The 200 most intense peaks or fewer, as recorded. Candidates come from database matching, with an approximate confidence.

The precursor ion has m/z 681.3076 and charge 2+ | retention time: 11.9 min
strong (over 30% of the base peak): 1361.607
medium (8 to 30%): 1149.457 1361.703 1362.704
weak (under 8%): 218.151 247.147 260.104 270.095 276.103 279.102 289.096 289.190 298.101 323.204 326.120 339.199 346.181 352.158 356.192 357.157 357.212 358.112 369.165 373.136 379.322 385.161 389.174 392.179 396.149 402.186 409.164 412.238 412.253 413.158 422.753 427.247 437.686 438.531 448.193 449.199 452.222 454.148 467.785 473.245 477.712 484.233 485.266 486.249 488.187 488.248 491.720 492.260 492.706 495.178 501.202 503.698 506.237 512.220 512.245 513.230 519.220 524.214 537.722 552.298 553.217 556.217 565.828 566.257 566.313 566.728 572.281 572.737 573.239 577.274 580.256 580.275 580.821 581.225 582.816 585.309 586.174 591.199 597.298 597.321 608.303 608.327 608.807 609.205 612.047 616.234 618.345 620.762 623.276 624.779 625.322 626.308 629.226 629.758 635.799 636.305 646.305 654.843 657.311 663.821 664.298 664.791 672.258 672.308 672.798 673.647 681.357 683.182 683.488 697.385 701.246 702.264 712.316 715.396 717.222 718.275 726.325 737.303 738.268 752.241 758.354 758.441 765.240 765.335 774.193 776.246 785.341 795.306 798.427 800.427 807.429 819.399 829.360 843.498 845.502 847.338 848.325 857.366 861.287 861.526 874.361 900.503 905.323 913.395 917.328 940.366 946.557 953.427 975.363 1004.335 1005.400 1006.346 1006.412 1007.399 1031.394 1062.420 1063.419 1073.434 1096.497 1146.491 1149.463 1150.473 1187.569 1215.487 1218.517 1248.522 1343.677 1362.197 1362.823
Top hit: LVSGMHC(cam)AGC(cam)AAK - firm
Theoretical neutral mass: 1360.6050 Da | Precursor mass error: -3.2 ppm | Explained intensity: 53% | Bond coverage: 12 of 12 | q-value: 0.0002 | Source protein: Heavy metal translocating P-type ATPase (Amuc_0876, B2UQH4) | Organism: Akkermansia muciniphila | Measured neutral mass: 1360.601 Da | Termini: one end was not made by the enzyme | Order not shown by the fragments: none
Identified fragments:
* 218.15 = y2
* 289.10 = int. C(cam)AG
* 289.19 = y3
* 339.20 = b4-H2O
* 357.21 = b4
* 413.16 = int. SGMH
* 437.69 = y8 2+
* 448.19 = b9-H2O 2+
* 488.25 = b5
* 506.24 = y5
* 572.74 = b11 2+
* 573.24 = b11 2+ iso1
* 577.27 = y6
* 672.31 = p-H2O 2+
* 672.80 = p-NH3 2+
* 737.30 = y7
* 785.34 = b7
* 874.36 = y8
* 913.40 = b9
* 1005.40 = y9
* 1006.41 = y9 iso1
* 1062.42 = y10
* 1063.42 = y10 iso1
* 1073.43 = b10
* 1149.46 = y11
* 1150.47 = y11 iso1
* 1215.49 = b12
* 1248.52 = y12
* 1361.61 = p

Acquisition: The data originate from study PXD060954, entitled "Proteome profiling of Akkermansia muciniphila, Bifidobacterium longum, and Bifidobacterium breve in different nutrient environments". The sample was taken from Akkermansia muciniphila ATCC BAA-835. The sample: strain: ATCC BAA-835; treatment: monoculture; medium: BHI base medium; material: cell pellet; time: 24 h. Protease for the digest: trypsin. MS instrument: timsTOF Pro.